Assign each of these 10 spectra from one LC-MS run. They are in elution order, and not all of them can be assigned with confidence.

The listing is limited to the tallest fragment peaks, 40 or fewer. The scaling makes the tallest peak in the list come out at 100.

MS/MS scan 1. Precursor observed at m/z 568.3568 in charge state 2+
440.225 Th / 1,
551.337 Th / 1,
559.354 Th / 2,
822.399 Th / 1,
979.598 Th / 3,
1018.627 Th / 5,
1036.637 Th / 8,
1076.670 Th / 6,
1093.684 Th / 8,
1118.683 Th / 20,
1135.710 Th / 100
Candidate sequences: {"RPLPRRIEV": 0.90}
Peak labels:
440.225 Th / 1 "?",
551.337 Th / 1 "?",
559.354 Th / 2 "parent-H2O++",
822.399 Th / 1 "?",
979.598 Th / 3 "y8",
1018.627 Th / 5 "b8",
1036.637 Th / 8 "?",
1076.670 Th / 6 "?",
1093.684 Th / 8 "?",
1118.683 Th / 20 "?",
1135.710 Th / 100 "parent"

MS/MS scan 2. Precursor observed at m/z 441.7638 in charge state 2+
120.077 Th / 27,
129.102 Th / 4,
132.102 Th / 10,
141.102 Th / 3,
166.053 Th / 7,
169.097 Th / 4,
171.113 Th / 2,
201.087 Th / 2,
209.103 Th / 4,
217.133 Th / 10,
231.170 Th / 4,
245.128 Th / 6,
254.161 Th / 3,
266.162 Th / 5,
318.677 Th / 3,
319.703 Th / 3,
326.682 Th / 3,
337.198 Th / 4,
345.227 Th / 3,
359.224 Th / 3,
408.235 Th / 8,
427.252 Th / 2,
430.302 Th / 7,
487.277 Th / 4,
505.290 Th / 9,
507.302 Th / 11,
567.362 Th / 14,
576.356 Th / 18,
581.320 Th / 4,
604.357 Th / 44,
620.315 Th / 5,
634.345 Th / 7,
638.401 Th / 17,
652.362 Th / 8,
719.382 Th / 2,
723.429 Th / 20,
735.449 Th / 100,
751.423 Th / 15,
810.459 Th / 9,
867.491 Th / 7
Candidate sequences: {"FPAHKAVL": 0.99}
Peak labels:
120.077 Th / 27 "?",
129.102 Th / 4 "?",
132.102 Th / 10 "y1",
141.102 Th / 3 "int. PA-CO",
166.053 Th / 7 "?",
169.097 Th / 4 "int. PA",
171.113 Th / 2 "int. AV",
201.087 Th / 2 "?",
209.103 Th / 4 "int. AH",
217.133 Th / 10 "a2",
231.170 Th / 4 "y2",
245.128 Th / 6 "b2",
254.161 Th / 3 "?",
266.162 Th / 5 "int. HK",
318.677 Th / 3 "?",
319.703 Th / 3 "y6++",
326.682 Th / 3 "b6++",
337.198 Th / 4 "int. AHK",
345.227 Th / 3 "?",
359.224 Th / 3 "?",
408.235 Th / 8 "int. AHKA",
427.252 Th / 2 "?",
430.302 Th / 7 "y4",
487.277 Th / 4 "?",
505.290 Th / 9 "int. PAHKA",
507.302 Th / 11 "?",
567.362 Th / 14 "y5",
576.356 Th / 18 "?",
581.320 Th / 4 "b5",
604.357 Th / 44 "int. PAHKAV",
620.315 Th / 5 "?",
634.345 Th / 7 "b6-H2O",
638.401 Th / 17 "y6",
652.362 Th / 8 "b6",
719.382 Th / 2 "?",
723.429 Th / 20 "a7",
735.449 Th / 100 "y7",
751.423 Th / 15 "b7",
810.459 Th / 9 "?",
867.491 Th / 7 "?"

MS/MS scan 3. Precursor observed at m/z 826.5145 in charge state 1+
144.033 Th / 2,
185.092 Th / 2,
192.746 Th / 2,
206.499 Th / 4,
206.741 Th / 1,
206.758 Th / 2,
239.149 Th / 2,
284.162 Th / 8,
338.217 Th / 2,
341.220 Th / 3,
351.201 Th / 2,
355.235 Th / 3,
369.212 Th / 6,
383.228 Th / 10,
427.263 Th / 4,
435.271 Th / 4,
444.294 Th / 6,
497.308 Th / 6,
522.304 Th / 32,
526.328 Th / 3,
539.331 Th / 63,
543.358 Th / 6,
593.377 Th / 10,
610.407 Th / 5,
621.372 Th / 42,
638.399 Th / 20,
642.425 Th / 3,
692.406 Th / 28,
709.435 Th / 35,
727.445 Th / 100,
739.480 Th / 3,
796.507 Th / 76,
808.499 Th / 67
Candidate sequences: {"SPVVRVAV": 0.99}
Peak labels:
144.033 Th / 2 "?",
185.092 Th / 2 "b2",
192.746 Th / 2 "?",
206.499 Th / 4 "?",
206.741 Th / 1 "?",
206.758 Th / 2 "?",
239.149 Th / 2 "?",
284.162 Th / 8 "b3",
338.217 Th / 2 "?",
341.220 Th / 3 "?",
351.201 Th / 2 "?",
355.235 Th / 3 "a4",
369.212 Th / 6 "?",
383.228 Th / 10 "b4",
427.263 Th / 4 "y4-NH3",
435.271 Th / 4 "?",
444.294 Th / 6 "y4",
497.308 Th / 6 "?",
522.304 Th / 32 "b5-NH3",
526.328 Th / 3 "y5-NH3",
539.331 Th / 63 "b5",
543.358 Th / 6 "y5",
593.377 Th / 10 "?",
610.407 Th / 5 "a6",
621.372 Th / 42 "b6-NH3",
638.399 Th / 20 "b6",
642.425 Th / 3 "y6",
692.406 Th / 28 "b7-NH3",
709.435 Th / 35 "b7",
727.445 Th / 100 "?",
739.480 Th / 3 "y7",
796.507 Th / 76 "?",
808.499 Th / 67 "parent-H2O"

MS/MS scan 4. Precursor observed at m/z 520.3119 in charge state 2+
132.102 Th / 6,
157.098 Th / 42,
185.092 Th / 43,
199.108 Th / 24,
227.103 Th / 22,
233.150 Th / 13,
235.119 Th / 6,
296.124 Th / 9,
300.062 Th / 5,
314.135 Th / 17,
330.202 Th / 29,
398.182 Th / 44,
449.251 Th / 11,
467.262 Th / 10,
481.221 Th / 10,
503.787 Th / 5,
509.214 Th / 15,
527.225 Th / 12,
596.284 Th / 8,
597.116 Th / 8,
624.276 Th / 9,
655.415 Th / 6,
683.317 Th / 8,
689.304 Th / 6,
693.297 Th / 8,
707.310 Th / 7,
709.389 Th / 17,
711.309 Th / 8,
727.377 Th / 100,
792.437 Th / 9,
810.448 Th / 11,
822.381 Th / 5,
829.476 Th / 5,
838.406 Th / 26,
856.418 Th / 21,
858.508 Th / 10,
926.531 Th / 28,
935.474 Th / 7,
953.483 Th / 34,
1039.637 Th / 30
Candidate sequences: {"IPSSPQKVAL": 0.90}
Peak labels:
132.102 Th / 6 "y1",
157.098 Th / 42 "?",
185.092 Th / 43 "?",
199.108 Th / 24 "?",
227.103 Th / 22 "?",
233.150 Th / 13 "?",
235.119 Th / 6 "?",
296.124 Th / 9 "?",
300.062 Th / 5 "?",
314.135 Th / 17 "?",
330.202 Th / 29 "?",
398.182 Th / 44 "?",
449.251 Th / 11 "?",
467.262 Th / 10 "?",
481.221 Th / 10 "?",
503.787 Th / 5 "?",
509.214 Th / 15 "?",
527.225 Th / 12 "?",
596.284 Th / 8 "?",
597.116 Th / 8 "?",
624.276 Th / 9 "?",
655.415 Th / 6 "y6",
683.317 Th / 8 "?",
689.304 Th / 6 "?",
693.297 Th / 8 "?",
707.310 Th / 7 "?",
709.389 Th / 17 "?",
711.309 Th / 8 "?",
727.377 Th / 100 "?",
792.437 Th / 9 "?",
810.448 Th / 11 "?",
822.381 Th / 5 "?",
829.476 Th / 5 "y8",
838.406 Th / 26 "?",
856.418 Th / 21 "?",
858.508 Th / 10 "?",
926.531 Th / 28 "y9",
935.474 Th / 7 "?",
953.483 Th / 34 "?",
1039.637 Th / 30 "?"
Apparently also in the isolation window: SPEPYHPTL [z=2] - b2 (185.09), y2 (233.15), b3 (314.14), y3 (330.20), y4 (467.26), b6 (711.31), y6 (727.38), y7 (856.42)

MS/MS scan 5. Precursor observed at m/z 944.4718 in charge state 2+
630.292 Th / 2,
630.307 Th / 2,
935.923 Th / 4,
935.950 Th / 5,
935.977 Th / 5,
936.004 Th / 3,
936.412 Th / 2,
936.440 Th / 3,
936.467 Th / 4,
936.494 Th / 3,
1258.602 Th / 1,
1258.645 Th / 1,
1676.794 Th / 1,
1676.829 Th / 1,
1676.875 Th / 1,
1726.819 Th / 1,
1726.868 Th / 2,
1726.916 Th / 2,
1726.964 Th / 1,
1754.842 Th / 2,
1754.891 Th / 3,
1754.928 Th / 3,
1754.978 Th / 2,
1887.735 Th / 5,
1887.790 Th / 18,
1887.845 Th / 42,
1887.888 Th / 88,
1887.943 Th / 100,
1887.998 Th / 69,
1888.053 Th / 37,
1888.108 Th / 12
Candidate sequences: {"NPRFDENAVVRNTQID": 0.60}
Peak labels:
630.292 Th / 2 "b5",
630.307 Th / 2 "?",
935.923 Th / 4 "?",
935.950 Th / 5 "parent-NH3++",
935.977 Th / 5 "?",
936.004 Th / 3 "?",
936.412 Th / 2 "?",
936.440 Th / 3 "?",
936.467 Th / 4 "?",
936.494 Th / 3 "?",
1258.602 Th / 1 "?",
1258.645 Th / 1 "y11",
1676.794 Th / 1 "?",
1676.829 Th / 1 "y14",
1676.875 Th / 1 "?",
1726.819 Th / 1 "?",
1726.868 Th / 2 "?",
1726.916 Th / 2 "?",
1726.964 Th / 1 "?",
1754.842 Th / 2 "?",
1754.891 Th / 3 "b15",
1754.928 Th / 3 "?",
1754.978 Th / 2 "?",
1887.735 Th / 5 "?",
1887.790 Th / 18 "?",
1887.845 Th / 42 "?",
1887.888 Th / 88 "?",
1887.943 Th / 100 "parent",
1887.998 Th / 69 "?",
1888.053 Th / 37 "?",
1888.108 Th / 12 "?"

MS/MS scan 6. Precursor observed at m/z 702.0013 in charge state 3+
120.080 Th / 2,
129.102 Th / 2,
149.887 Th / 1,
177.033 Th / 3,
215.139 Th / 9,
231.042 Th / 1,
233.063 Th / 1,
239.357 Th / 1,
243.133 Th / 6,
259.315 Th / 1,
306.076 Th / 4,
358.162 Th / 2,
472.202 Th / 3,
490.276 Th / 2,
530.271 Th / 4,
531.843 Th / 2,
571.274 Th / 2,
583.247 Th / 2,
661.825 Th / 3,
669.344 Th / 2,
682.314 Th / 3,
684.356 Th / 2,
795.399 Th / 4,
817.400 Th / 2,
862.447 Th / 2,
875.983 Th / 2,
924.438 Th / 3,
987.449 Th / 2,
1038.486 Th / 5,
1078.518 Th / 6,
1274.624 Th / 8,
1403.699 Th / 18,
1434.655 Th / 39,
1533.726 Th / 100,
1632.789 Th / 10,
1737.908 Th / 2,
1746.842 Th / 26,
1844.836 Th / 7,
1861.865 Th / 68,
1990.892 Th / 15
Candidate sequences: {"LEDNVVCSQPARNFSRPDG": 0.90}
Peak labels:
120.080 Th / 2 "immonium F",
129.102 Th / 2 "?",
149.887 Th / 1 "?",
177.033 Th / 3 "?",
215.139 Th / 9 "a2",
231.042 Th / 1 "?",
233.063 Th / 1 "?",
239.357 Th / 1 "?",
243.133 Th / 6 "b2",
259.315 Th / 1 "?",
306.076 Th / 4 "?",
358.162 Th / 2 "b3",
472.202 Th / 3 "b4",
490.276 Th / 2 "?",
530.271 Th / 4 "?",
531.843 Th / 2 "?",
571.274 Th / 2 "b5",
583.247 Th / 2 "?",
661.825 Th / 3 "?",
669.344 Th / 2 "?",
682.314 Th / 3 "?",
684.356 Th / 2 "?",
795.399 Th / 4 "?",
817.400 Th / 2 "?",
862.447 Th / 2 "?",
875.983 Th / 2 "?",
924.438 Th / 3 "?",
987.449 Th / 2 "y18-NH3++",
1038.486 Th / 5 "?",
1078.518 Th / 6 "?",
1274.624 Th / 8 "?",
1403.699 Th / 18 "?",
1434.655 Th / 39 "y13",
1533.726 Th / 100 "y14",
1632.789 Th / 10 "y15",
1737.908 Th / 2 "?",
1746.842 Th / 26 "y16",
1844.836 Th / 7 "y17-NH3",
1861.865 Th / 68 "y17",
1990.892 Th / 15 "y18"

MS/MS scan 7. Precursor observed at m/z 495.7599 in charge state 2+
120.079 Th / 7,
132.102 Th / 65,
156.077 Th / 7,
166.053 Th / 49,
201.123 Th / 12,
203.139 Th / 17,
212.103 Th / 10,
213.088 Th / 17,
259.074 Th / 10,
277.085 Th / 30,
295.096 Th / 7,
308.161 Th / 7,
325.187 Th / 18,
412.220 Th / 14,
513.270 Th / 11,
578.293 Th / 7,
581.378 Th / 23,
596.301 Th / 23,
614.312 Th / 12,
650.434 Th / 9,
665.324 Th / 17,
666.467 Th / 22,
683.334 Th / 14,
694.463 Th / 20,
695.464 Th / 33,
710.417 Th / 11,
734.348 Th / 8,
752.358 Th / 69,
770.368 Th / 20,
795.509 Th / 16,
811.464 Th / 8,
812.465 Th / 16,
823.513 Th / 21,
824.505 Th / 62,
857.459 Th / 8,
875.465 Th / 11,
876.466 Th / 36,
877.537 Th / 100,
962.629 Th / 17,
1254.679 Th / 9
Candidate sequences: {"NPLSTTSSAL": 0.99}
Peak labels:
120.079 Th / 7 "?",
132.102 Th / 65 "y1",
156.077 Th / 7 "?",
166.053 Th / 49 "?",
201.123 Th / 12 "?",
203.139 Th / 17 "y2",
212.103 Th / 10 "b2",
213.088 Th / 17 "?",
259.074 Th / 10 "?",
277.085 Th / 30 "?",
295.096 Th / 7 "?",
308.161 Th / 7 "b3-NH3",
325.187 Th / 18 "b3",
412.220 Th / 14 "b4",
513.270 Th / 11 "b5",
578.293 Th / 7 "?",
581.378 Th / 23 "?",
596.301 Th / 23 "b6-H2O",
614.312 Th / 12 "b6",
650.434 Th / 9 "?",
665.324 Th / 17 "?",
666.467 Th / 22 "?",
683.334 Th / 14 "b7-H2O",
694.463 Th / 20 "?",
695.464 Th / 33 "?",
710.417 Th / 11 "?",
734.348 Th / 8 "?",
752.358 Th / 69 "?",
770.368 Th / 20 "b8-H2O",
795.509 Th / 16 "?",
811.464 Th / 8 "?",
812.465 Th / 16 "?",
823.513 Th / 21 "?",
824.505 Th / 62 "?",
857.459 Th / 8 "?",
875.465 Th / 11 "?",
876.466 Th / 36 "y9",
877.537 Th / 100 "?",
962.629 Th / 17 "?",
1254.679 Th / 9 "?"

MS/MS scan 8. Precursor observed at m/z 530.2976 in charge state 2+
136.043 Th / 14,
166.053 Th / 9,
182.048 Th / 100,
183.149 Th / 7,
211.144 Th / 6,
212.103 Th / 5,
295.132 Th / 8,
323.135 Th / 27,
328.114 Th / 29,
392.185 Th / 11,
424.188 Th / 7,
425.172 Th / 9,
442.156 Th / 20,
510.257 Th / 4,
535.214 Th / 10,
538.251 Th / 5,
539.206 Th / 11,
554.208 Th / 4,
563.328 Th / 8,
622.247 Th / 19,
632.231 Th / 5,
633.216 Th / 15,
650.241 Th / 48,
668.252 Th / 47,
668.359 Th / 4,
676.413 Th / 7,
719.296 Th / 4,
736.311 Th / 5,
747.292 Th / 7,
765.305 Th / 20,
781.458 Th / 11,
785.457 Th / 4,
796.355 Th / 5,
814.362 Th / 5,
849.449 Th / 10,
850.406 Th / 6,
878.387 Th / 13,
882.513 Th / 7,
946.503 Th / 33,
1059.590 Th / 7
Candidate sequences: {"LPTLREALM[+15.9949]": 0.80, "IPGTGNKLLM[+15.9949]": 0.10}
Peak labels for the leading candidate:
136.043 Th / 14 "?",
166.053 Th / 9 "y1",
182.048 Th / 100 "?",
183.149 Th / 7 "a2",
211.144 Th / 6 "b2",
212.103 Th / 5 "?",
295.132 Th / 8 "?",
323.135 Th / 27 "?",
328.114 Th / 29 "?",
392.185 Th / 11 "?",
424.188 Th / 7 "?",
425.172 Th / 9 "?",
442.156 Th / 20 "?",
510.257 Th / 4 "?",
535.214 Th / 10 "?",
538.251 Th / 5 "?",
539.206 Th / 11 "?",
554.208 Th / 4 "?",
563.328 Th / 8 "?",
622.247 Th / 19 "?",
632.231 Th / 5 "?",
633.216 Th / 15 "?",
650.241 Th / 48 "?",
668.252 Th / 47 "?",
668.359 Th / 4 "?",
676.413 Th / 7 "?",
719.296 Th / 4 "?",
736.311 Th / 5 "?",
747.292 Th / 7 "?",
765.305 Th / 20 "?",
781.458 Th / 11 "b7",
785.457 Th / 4 "?",
796.355 Th / 5 "?",
814.362 Th / 5 "?",
849.449 Th / 10 "y7",
850.406 Th / 6 "?",
878.387 Th / 13 "?",
882.513 Th / 7 "?",
946.503 Th / 33 "y8",
1059.590 Th / 7 "parent"

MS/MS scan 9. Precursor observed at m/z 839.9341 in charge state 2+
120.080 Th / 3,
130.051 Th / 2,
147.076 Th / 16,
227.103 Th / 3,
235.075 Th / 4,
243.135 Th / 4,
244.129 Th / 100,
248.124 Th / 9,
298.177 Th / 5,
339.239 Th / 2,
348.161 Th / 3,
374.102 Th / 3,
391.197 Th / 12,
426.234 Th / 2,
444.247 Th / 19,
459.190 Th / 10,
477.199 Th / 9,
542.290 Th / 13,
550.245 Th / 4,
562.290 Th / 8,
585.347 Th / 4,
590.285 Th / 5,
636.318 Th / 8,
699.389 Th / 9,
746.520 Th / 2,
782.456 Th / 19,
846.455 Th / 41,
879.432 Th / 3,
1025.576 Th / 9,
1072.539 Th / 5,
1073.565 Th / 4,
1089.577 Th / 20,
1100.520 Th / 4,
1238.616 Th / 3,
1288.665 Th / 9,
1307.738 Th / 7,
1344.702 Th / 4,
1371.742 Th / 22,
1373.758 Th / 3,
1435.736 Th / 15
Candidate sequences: {"KDFSYVHKVPSFQP": 0.90}
Peak labels:
120.080 Th / 3 "immonium F",
130.051 Th / 2 "?",
147.076 Th / 16 "?",
227.103 Th / 3 "b2-NH3",
235.075 Th / 4 "?",
243.135 Th / 4 "?",
244.129 Th / 100 "b2",
248.124 Th / 9 "?",
298.177 Th / 5 "?",
339.239 Th / 2 "?",
348.161 Th / 3 "?",
374.102 Th / 3 "?",
391.197 Th / 12 "b3",
426.234 Th / 2 "?",
444.247 Th / 19 "?",
459.190 Th / 10 "?",
477.199 Th / 9 "?",
542.290 Th / 13 "?",
550.245 Th / 4 "?",
562.290 Th / 8 "?",
585.347 Th / 4 "?",
590.285 Th / 5 "?",
636.318 Th / 8 "b11-NH3++",
699.389 Th / 9 "?",
746.520 Th / 2 "?",
782.456 Th / 19 "?",
846.455 Th / 41 "?",
879.432 Th / 3 "?",
1025.576 Th / 9 "?",
1072.539 Th / 5 "?",
1073.565 Th / 4 "?",
1089.577 Th / 20 "?",
1100.520 Th / 4 "?",
1238.616 Th / 3 "?",
1288.665 Th / 9 "b11",
1307.738 Th / 7 "?",
1344.702 Th / 4 "?",
1371.742 Th / 22 "?",
1373.758 Th / 3 "?",
1435.736 Th / 15 "b12"

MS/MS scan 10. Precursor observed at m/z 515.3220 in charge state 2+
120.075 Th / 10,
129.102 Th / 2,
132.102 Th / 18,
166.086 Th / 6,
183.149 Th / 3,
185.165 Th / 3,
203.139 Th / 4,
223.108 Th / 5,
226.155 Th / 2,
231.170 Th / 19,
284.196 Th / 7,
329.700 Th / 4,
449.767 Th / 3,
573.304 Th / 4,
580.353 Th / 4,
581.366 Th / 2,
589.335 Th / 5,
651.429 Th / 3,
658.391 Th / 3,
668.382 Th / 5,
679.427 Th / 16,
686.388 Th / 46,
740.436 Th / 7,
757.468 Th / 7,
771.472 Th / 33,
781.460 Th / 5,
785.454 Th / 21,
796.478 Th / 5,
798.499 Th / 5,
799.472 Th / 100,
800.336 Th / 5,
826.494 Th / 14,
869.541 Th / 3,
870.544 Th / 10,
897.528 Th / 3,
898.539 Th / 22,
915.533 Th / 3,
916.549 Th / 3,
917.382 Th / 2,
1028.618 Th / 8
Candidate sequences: {"LPKEAFLVL": 0.95}
Peak labels:
120.075 Th / 10 "?",
129.102 Th / 2 "?",
132.102 Th / 18 "y1",
166.086 Th / 6 "?",
183.149 Th / 3 "a2",
185.165 Th / 3 "?",
203.139 Th / 4 "?",
223.108 Th / 5 "?",
226.155 Th / 2 "int. PK",
231.170 Th / 19 "y2",
284.196 Th / 7 "?",
329.700 Th / 4 "?",
449.767 Th / 3 "?",
573.304 Th / 4 "int. PKEAF",
580.353 Th / 4 "?",
581.366 Th / 2 "?",
589.335 Th / 5 "?",
651.429 Th / 3 "?",
658.391 Th / 3 "a6",
668.382 Th / 5 "b6-H2O",
679.427 Th / 16 "?",
686.388 Th / 46 "b6",
740.436 Th / 7 "?",
757.468 Th / 7 "?",
771.472 Th / 33 "a7",
781.460 Th / 5 "b7-H2O",
785.454 Th / 21 "?",
796.478 Th / 5 "?",
798.499 Th / 5 "?",
799.472 Th / 100 "b7",
800.336 Th / 5 "?",
826.494 Th / 14 "?",
869.541 Th / 3 "?",
870.544 Th / 10 "a8",
897.528 Th / 3 "?",
898.539 Th / 22 "b8",
915.533 Th / 3 "?",
916.549 Th / 3 "y8",
917.382 Th / 2 "?",
1028.618 Th / 8 "?"

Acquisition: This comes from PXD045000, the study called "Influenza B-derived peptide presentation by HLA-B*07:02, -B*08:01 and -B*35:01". Source species: Homo sapiens. Cryomilled cell lysis, HLA-I immunoaffinity purification with W6/32, acid elution, RP-HPLC fractionation pooled into 9 pools, iRT peptides spiked; DDA LC-MS/MS on Q Exactive Plus. Sample conditions: strain: C1R.B*07:02; material: B-lymphoblastoid cells; genotype: transfected with HLA-B*07:02; treatment: uninfected; extract: HLA class I peptides immunopurified with W6/32 antibody; fraction: pool 4. The peptides were not produced by a protease digestion step.